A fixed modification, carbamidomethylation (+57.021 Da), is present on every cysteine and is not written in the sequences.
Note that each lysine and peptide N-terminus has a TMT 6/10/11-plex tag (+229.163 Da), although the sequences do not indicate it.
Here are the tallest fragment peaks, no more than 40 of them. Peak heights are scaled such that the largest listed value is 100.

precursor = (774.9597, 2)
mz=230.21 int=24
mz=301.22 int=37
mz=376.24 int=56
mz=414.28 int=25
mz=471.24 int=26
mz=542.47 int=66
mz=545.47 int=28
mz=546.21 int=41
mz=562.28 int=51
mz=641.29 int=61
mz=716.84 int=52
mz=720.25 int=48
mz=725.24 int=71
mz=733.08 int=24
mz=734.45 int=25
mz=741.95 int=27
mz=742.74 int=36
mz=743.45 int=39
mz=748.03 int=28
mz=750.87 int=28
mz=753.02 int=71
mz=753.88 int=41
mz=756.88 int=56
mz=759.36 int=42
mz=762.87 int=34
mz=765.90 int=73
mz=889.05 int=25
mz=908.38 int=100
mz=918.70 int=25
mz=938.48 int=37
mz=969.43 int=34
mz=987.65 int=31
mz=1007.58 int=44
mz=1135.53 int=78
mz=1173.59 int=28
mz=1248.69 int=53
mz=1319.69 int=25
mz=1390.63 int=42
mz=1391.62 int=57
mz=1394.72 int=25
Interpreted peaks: y1 +K at 376.24; y2 +W at 562.28; y4 +SA at 720.25; y6 +ST at 908.38; y7 +V at 1007.58; y9 +GA at 1135.53; y10 +I at 1248.69; b1 +A at 301.22; b2 +I at 414.28; b3 +G at 471.24; b4 +A at 542.47; b5 +V at 641.29; b9 at 987.65; b10 +W at 1173.59; y2-NH3 at 545.47; b9-H2O at 969.43; p-H2O++ at 765.90
Proposed peptide: AIGAVSTSAWK, almost certain
Modifications: only the fixed ones
Elemental formula: C65[13C]8H119N15[15N]2O19
Monoisotopic mass: 1547.9077 Da
Bond coverage: 8 of 10
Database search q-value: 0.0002

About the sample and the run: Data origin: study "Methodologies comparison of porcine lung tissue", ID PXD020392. The sample was sourced from Sus scrofa domesticus. The sample: material: lung tissue; tmt mix: control and hydrogen sulfide inhalation lung samples; fraction: fraction 4. Proteins were digested with trypsin. For these measurements the instrument was Orbitrap Fusion Lumos and fragmentation was done by CID. Fragment masses are of low resolution, good to about 0.5 m/z.